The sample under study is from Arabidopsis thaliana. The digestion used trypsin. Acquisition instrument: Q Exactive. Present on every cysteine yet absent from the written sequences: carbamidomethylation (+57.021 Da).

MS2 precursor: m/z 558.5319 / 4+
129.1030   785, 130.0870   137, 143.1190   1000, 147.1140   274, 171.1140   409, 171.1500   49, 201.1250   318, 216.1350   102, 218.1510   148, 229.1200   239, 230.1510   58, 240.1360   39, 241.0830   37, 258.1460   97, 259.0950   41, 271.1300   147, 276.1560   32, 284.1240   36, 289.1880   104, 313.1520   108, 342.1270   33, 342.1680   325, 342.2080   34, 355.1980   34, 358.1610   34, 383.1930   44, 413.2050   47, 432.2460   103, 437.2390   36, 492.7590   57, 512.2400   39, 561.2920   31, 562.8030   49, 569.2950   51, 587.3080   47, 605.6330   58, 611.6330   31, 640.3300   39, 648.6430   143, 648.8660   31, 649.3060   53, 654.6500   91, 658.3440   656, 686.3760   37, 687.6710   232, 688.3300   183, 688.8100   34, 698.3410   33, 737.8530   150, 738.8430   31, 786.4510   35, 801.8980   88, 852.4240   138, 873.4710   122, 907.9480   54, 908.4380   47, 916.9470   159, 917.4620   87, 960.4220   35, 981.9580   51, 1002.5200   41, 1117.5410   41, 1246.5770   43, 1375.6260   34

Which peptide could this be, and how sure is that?
AVVEETKVEEDESKPEGVEK (99%)

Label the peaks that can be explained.
129.1030: y1-H2O
130.0870: y1-NH3
143.1190: a2
147.1140: y1
171.1140: b2
201.1250: internal VE-CO
216.1350: internal SK
229.1200: internal VE
230.1510: internal TK
241.0830: internal EE-H2O
258.1460: y2-H2O
259.0950: internal EE
276.1560: y2
284.1240: internal PEG
355.1980: internal KPE
358.1610: internal VEE
383.1930: internal PEGV
432.2460: y4
437.2390: y8++
492.7590: y9-H2O++
512.2400: internal PEGVE
561.2920: y5
611.6330: y16+++
640.3300: y6-H2O
654.6500: y17+++
658.3440: y6
687.6710: y18+++
737.8530: y13++
786.4510: y7
801.8980: y14++
852.4240: y15++
873.4710: y8
907.9480: y16-H2O++
908.4380: y16-NH3++
916.9470: y16++
1002.5200: y9
1117.5410: y10
1246.5770: y11
1375.6260: y12

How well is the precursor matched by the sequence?
The m/z calculates to 558.5286, so the error is +5.9 ppm.

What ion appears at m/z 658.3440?
m/z 658.3440 is y6: the last 6 residues (PEGVEK), charge 1+.

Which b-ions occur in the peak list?
b2.